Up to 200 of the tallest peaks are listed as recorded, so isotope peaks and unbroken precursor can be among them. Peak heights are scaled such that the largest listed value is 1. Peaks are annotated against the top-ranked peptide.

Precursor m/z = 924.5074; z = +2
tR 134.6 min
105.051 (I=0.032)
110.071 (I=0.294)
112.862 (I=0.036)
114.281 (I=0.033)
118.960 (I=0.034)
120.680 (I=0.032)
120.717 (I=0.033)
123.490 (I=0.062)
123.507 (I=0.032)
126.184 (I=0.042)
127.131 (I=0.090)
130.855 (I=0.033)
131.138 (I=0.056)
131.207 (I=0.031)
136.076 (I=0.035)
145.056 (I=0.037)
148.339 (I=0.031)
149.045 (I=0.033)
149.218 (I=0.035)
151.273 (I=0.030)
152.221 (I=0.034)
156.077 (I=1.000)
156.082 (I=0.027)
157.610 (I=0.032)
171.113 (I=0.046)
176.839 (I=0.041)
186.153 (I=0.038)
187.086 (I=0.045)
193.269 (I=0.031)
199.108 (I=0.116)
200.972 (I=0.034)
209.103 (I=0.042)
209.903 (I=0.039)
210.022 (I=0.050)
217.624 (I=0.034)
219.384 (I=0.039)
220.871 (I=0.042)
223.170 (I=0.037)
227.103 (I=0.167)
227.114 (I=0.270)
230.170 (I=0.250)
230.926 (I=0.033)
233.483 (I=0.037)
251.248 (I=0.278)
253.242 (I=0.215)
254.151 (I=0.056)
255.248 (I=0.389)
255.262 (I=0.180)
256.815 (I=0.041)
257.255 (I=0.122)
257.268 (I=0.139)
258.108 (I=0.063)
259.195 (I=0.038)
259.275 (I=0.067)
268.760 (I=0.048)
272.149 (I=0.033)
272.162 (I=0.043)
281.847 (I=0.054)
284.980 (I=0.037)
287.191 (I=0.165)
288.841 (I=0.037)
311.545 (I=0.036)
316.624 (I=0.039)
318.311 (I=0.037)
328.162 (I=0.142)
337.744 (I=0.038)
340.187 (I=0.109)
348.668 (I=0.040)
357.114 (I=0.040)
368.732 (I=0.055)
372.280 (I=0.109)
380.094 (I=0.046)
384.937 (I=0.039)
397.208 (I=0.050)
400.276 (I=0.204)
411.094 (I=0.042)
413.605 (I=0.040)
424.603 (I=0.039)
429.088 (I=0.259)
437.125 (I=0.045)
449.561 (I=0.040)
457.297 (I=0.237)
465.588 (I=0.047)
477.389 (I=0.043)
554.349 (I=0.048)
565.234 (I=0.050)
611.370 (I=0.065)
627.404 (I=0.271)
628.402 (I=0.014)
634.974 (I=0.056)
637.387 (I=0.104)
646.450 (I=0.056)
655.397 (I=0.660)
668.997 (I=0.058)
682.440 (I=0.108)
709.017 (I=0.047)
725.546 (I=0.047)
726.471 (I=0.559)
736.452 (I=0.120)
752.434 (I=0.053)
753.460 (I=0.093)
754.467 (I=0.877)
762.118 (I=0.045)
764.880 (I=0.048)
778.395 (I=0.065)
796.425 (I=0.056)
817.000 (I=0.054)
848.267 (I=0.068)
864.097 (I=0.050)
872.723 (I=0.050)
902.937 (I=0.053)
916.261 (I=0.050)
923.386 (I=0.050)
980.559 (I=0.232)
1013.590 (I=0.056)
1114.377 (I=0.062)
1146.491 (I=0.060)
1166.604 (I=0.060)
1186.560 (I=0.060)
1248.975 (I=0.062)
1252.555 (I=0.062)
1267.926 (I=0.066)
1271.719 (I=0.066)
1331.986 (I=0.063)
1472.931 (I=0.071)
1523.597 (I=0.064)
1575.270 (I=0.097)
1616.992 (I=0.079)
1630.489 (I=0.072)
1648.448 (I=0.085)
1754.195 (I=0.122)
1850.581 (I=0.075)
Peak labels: 156.077 = y1 +H, 227.114 = y2 +A, 328.162 = y3 +T, 287.191 = b1 +(+229.16)-G, 400.276 = b2 +L, 457.297 = b3 +G, 554.349 = b4 +P, 655.397 = b5 +T, 754.467 = b6 +V, 980.559 = b8 +PE, 209.103 = y2-H2O, 637.387 = b5-H2O, 736.452 = b6-H2O, 259.195 = a1, 372.280 = a2, 627.404 = a5, 726.471 = a6, 254.151 = int. GLT-H2O, 258.108 = int. GAE, 272.162 = int. GLT, 340.187 = int. PEL, 397.208 = int. PELG, 110.071 = immonium H, 230.170 = intact tag, 127.131 = reporter, 131.138 = reporter, 628.402 = a5 isotope
Candidate: (+229.16)-GLGPTVPELGAEGLTAH
Assignment confidence: 0.99
Elemental formula: C79[13C]4H135N20[15N]O26 | Intensity explained: 48% | Species: Cyprinodon variegatus | Specificity: one end was not made by the enzyme | Stretches of unproven order: P7-E8, L9-L14

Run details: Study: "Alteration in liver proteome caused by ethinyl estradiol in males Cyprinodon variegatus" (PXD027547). The sample under study is from Cyprinodon variegatus. Conditions of this sample: run type: fraction series; material: liver; sex: male; TMT mix: 5 ethinyl estradiol 100 ng/L pools and 5 solvent control (DMSO) pools; time: 7 days exposure. The proteins were cleaved with trypsin. What were the spectra measured on? LTQ Orbitrap Elite.